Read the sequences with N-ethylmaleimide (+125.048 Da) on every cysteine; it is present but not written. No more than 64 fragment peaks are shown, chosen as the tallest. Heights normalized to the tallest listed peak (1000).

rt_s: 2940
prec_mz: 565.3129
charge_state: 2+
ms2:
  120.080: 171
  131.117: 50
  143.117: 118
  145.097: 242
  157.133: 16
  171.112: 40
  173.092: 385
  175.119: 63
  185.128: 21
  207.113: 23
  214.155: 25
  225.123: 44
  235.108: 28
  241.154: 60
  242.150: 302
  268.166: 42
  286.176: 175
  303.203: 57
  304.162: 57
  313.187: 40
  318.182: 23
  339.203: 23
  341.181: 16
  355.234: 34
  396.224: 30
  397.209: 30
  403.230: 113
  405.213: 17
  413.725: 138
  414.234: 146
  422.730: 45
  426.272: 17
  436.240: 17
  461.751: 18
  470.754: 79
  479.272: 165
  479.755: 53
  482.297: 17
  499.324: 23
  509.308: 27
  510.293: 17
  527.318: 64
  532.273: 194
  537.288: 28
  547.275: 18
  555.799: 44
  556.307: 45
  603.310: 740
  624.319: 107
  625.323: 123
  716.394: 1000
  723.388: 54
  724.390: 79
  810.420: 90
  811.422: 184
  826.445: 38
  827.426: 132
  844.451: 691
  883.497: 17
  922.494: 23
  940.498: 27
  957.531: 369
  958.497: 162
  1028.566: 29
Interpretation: TALQLAEVER [99%]
PTMs: none; Elemental formula: C48H84N14O17; Calculated monoisotopic mass: 1128.6139 Da; Mass error: -2.3 ppm; Matched intensity: 76%; Neutral mass: 1128.611 Da; Residues whose order the peaks leave open: none
Peak labels: 145.097 = a2, 157.133 = int AL-CO, 173.092 = b2, 175.119 = y1, 185.128 = int AL, 214.155 = int LQ-CO, 242.150 = int LQ, 268.166 = b3-H2O, 286.176 = b3, 304.162 = y2, 313.187 = int ALQ, 355.234 = int LQL, 396.224 = b4-H2O, 397.209 = b4-NH3, 403.230 = y3, 413.725 = y7-H2O 2+, 414.234 = b4, 422.730 = y7 2+, 426.272 = int ALQL, 470.754 = y8-NH3 2+, 479.272 = y8 2+, 499.324 = a5, 509.308 = b5-H2O, 510.293 = b5-NH3, 527.318 = b5, 532.273 = y4, 556.307 = precursor-H2O 2+, 603.310 = y5, 716.394 = y6, 826.445 = y7-H2O, 827.426 = y7-NH3, 844.451 = y7, 957.531 = y8, 1028.566 = y9

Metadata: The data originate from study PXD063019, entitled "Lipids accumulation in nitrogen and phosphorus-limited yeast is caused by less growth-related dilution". Organisms in this study: Yarrowia lipolytica and Rhodotorula toruloides. Experimental condition: strain: IFO0880; material: cells; method: label-free data-dependent acquisition, Orbitrap Fusion Lumos. Proteolysis was carried out with trypsin. Fragmentation was carried out by HCD.